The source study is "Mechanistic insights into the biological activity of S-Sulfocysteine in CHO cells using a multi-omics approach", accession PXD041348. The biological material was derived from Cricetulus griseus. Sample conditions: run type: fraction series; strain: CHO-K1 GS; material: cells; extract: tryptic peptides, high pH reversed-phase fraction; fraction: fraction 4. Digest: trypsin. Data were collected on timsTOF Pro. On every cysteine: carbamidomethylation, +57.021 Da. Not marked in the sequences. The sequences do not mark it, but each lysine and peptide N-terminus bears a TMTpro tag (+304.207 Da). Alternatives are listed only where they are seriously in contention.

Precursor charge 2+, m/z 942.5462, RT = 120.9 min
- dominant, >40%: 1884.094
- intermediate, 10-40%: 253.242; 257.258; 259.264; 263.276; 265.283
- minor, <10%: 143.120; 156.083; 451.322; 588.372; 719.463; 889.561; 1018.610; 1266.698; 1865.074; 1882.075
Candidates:
  TIVTGIEMFHK: 0.90
Formula: C74[13C]14H144N16[15N]4O22S
Calculated mass: 1883.0836 Da
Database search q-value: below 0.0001
Residues the ladder does not order: T1-V3, G5-I6, M8-F9
Fragment matches:
  451.322 y1
  588.372 y2
  1266.698 y8
  719.463 b4
  889.561 b6
  1018.610 b7
  1884.094 p